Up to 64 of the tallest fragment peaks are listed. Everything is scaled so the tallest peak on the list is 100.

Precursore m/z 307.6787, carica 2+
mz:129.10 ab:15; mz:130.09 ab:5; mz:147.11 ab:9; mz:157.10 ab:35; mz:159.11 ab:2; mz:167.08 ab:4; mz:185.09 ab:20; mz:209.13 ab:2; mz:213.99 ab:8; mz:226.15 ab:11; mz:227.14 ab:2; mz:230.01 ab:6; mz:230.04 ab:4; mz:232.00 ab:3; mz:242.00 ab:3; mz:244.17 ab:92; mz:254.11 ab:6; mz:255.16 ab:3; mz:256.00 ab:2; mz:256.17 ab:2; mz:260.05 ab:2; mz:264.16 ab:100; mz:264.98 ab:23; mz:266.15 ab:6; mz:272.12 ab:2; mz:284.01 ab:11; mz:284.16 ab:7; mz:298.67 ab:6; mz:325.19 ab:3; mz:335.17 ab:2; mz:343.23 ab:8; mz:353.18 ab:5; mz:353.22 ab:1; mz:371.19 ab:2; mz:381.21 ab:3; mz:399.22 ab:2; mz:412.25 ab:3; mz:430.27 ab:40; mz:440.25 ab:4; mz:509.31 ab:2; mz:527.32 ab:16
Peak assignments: y1 +K at 147.11; y2 +P at 244.17; y3 +V at 343.23; y4 +S at 430.27; y5 +P at 527.32; y5²⁺ at 264.16; b2 +SP at 185.09; b3 +S at 272.12; b4 +V at 371.19; y1-H2O at 129.10; y1-NH3 at 130.09; y2-H2O at 226.15; y2-NH3 at 227.14; y4-H2O at 412.25; y5-H2O at 509.31; y5-H2O²⁺ at 255.16; b2-H2O at 167.08; b3-H2O at 254.11; b4-H2O at 353.18; a2 at 157.10; parent-H2O²⁺ at 298.67; PSV-H2O internal at 266.15; PSV internal at 284.16; PSVP internal at 381.21
Candidate peptides: {"SPSVPK": "near certain, 99%"}
Chemical formula: C27H47N7O9; Monoisotopic mass: 613.3435 Da; Intensity explained: 83%; Bond coverage: 5 of 5; Stretches of unproven order: none

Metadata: Taxonomy: Homo sapiens. Peptide fragmentation: HCD.